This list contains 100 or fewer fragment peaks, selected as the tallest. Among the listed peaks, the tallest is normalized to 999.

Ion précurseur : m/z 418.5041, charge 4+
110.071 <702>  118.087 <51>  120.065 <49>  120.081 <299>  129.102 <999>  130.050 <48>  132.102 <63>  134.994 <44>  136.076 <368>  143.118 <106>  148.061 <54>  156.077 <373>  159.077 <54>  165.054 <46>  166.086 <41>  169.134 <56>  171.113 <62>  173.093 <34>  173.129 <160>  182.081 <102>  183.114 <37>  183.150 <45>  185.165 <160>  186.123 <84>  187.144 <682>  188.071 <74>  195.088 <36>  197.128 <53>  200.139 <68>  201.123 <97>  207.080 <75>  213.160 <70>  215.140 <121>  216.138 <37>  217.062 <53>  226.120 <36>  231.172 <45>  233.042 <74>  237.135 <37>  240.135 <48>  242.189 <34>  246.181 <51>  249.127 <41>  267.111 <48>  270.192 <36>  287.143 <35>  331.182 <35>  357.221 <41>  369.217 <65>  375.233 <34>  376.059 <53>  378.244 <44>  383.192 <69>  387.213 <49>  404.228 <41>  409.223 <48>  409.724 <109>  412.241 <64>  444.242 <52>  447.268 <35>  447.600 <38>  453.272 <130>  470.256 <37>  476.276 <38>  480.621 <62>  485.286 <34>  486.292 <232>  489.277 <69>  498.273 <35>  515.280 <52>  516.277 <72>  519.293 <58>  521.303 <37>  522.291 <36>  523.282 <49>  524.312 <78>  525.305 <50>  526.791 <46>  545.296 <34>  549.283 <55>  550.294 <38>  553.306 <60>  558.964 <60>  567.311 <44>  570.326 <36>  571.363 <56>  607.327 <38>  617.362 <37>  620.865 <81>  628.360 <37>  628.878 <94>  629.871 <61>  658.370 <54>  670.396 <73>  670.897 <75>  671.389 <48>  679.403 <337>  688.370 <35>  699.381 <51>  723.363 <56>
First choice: TLVTDKVKKHFQKV
Certainty: confident, 99%
PTMs: none | Formula: C77H131N21O20 | Monoisotopic mass: 1669.9879 Da | Error: -0.4 ppm | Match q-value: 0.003 | From protein: Autophagy protein 5 (ATG5, Q9H1Y0) | Protein positions: 46-59 | Species: Homo sapiens
Peak identities:
- imm(H), 110.071
- y1, 118.087
- imm(F), 120.081
- a2, 187.144
- b2-H2O, 197.128
- b2, 215.140
- y2, 246.181
- internal FQK, 404.228
- internal VTDK, 444.242
- y11+++, 453.272
- y12+++, 486.292
- y4, 521.303
- y9++, 571.363
- y10++, 628.878
- b6, 658.370
- y11-H2O++, 670.396
- y11-NH3++, 670.897
- y11++, 679.403

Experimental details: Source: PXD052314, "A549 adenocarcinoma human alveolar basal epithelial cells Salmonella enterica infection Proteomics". The study's record names Escherichia coli and Homo sapiens. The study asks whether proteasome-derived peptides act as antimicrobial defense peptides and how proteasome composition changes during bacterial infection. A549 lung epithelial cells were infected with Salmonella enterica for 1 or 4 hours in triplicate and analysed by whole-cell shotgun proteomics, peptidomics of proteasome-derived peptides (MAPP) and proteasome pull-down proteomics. Sample conditions: strain: A549; material: cells. The samples were not digested with a protease. The measurements used Orbitrap Exploris 480 as the mass spectrometer and HCD for fragmentation.